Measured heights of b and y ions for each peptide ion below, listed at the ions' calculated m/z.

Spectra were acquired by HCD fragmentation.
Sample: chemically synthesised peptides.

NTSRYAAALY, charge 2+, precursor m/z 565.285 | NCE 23
182.081	39	y1
216.098	3	b2
295.165	26	y2
366.202	2	y3
382.688	6	b7++
418.206	28	b8++
437.239	1	y4
474.749	13	b9++
693.331	5	b6
764.369	16	b7
835.406	100	b8
914.473	7	y8
948.490	54	b9

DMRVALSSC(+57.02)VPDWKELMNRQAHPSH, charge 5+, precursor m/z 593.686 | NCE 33
156.077	88	y1
243.109	14	y2
247.075	1	b2
251.626	2	b4++
287.144	11	b5++
340.162	75	y3
343.686	5	b6++
387.202	11	b7++
403.176	14	b3
430.718	2	b8++
473.734	2	y8++
477.220	4	y4
483.246	2	y12+++
502.244	20	b4
539.254	7	y9++
545.272	33	y13+++
548.258	2	y5
549.266	2	b14+++
573.281	100	b5
583.614	6	y14+++
595.796	8	y10++
615.965	91	y15+++
648.988	16	y16+++
660.317	24	y11++
676.316	1	y6
686.365	43	b6
702.332	6	y17+++
724.365	13	y12++
731.342	10	y18+++
760.353	6	y19+++
773.397	11	b7
817.404	19	y13++
823.395	2	b14++
860.429	6	b8
874.918	9	y14++
923.444	61	y15++
972.979	4	y16++
1020.460	5	b9
1052.994	1	y17++
1119.529	1	b10

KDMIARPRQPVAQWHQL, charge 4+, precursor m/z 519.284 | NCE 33
132.102	32	y1
260.160	36	y2
358.200	5	b6++
366.206	3	b9+++
397.219	17	y3
431.580	3	b11+++
455.259	14	b12+++
484.777	8	b8++
488.254	2	b4
497.945	10	b13+++
529.627	2	y13+++
559.972	3	b14+++
583.299	7	y4
597.332	8	b10++
605.658	61	b15+++
611.002	20	y15+++
646.866	2	b11++
648.344	3	b16+++
649.344	100	y16+++
680.368	5	y11++
682.385	22	b12++
711.357	3	y5
715.392	19	b6
746.414	31	b13++
782.394	7	y6
839.454	22	b14++

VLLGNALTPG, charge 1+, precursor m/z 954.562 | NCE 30
173.092	26	y2
213.160	40	b2
274.140	24	y3
326.244	16	b3
383.265	5	b4
497.308	12	b5
568.345	100	b6
681.429	20	b7
782.477	23	b8

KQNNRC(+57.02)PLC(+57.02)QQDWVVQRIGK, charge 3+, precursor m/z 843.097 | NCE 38
147.113	8	y1
204.134	16	y2
257.161	11	b2
317.218	13	y3
321.178	8	b5++
401.193	21	b6++
449.719	12	b7++
473.319	21	y4
485.247	5	b4
506.261	21	b8++
586.277	15	b9++
601.378	41	y5
641.348	18	b5
650.306	10	b10++
700.446	100	y6
771.849	14	b12++
799.515	78	y7
801.378	14	b6
985.594	97	y8
1011.515	23	b8
1100.621	43	y9
1136.065	23	y18++
1200.095	9	y19++
1228.680	18	y10

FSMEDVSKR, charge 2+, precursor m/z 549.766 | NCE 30
175.119	21	y1
235.108	42	b2
302.674	2	y5++
303.214	3	y2
366.148	2	b3
367.196	5	y6++
390.246	22	y3
432.716	79	y7++
476.232	90	y8++
489.314	34	y4
495.191	2	b4
604.341	66	y5
610.218	4	b5
733.384	94	y6
864.424	100	y7
951.456	77	y8

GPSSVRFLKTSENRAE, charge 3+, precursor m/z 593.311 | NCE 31
148.060	27	y1
155.081	27	b2
242.114	13	b3
403.686	7	y7++
467.733	20	y8++
486.785	20	b9++
489.242	20	y4
537.309	33	b10++
584.315	20	b6
618.284	20	y5
675.860	13	y11++
705.316	60	y6
725.394	13	y12++
768.910	33	y13++
806.364	87	y7
812.426	100	y14++
844.468	40	b8
934.459	13	y8
972.562	20	b9

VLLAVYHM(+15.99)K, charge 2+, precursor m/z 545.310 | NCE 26
147.113	3	y1
213.160	100	b2
294.148	13	y2
326.244	27	b3
347.173	5	y5++
382.692	8	y6++
397.281	18	b4
431.207	14	y3
439.234	87	y7++
495.776	33	y8++
496.349	5	b5
594.270	34	y4
659.413	2	b6
693.339	38	y5
764.376	69	y6
796.472	4	b7
877.460	88	y7
943.507	2	b8
990.544	6	y8

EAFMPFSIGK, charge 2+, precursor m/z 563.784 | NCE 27
201.087	12	b2
204.134	5	y2
317.218	2	y3
324.689	12	y6++
348.155	13	b3
390.210	4	y7++
404.250	5	y4
551.319	3	y5
648.372	100	y6
779.412	14	y7
926.480	13	y8

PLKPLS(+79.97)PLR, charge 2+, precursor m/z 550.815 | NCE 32
175.119	14	y1
211.144	48	b2
288.203	6	y2
339.239	30	b3
381.699	10	y6++
385.256	45	y3
436.292	1	b4
445.747	38	y7++
549.376	2	b5
552.254	5	y4
762.391	100	y6
890.486	21	y7
1003.570	7	y8

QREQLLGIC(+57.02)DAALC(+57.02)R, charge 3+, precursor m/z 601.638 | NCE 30
175.119	7	y1
271.638	5	b4++
285.167	2	b2
328.180	6	b5++
335.150	12	y2
384.722	4	b6++
413.233	12	b7++
414.210	2	b3
433.186	20	y7++
448.234	24	y3
469.775	3	b8++
489.728	3	y8++
519.271	36	y4
542.268	18	b4
590.308	49	y5
607.303	2	b10++
655.352	42	b5
705.335	63	y6
768.436	28	b6
825.458	81	b7
865.365	100	y7
938.542	30	b8
978.450	6	y8
1035.471	34	y9
1148.555	3	y10

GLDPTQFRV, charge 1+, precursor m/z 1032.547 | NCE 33
612.299	1	b6
747.415	100	y6
759.367	1	b7
915.468	1	b8

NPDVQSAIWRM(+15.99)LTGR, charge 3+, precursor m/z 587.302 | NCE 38
175.119	34	y1
212.103	39	b2
232.140	14	y2
327.130	14	b3
333.188	11	y3
375.208	9	y6++
426.198	7	b4
446.272	16	y4
468.248	23	y7++
524.790	18	y8++
560.308	25	y9++
593.308	9	y5
603.824	100	y10++
667.854	73	y11++
717.388	57	y12++
774.901	34	y13++
823.428	5	y14++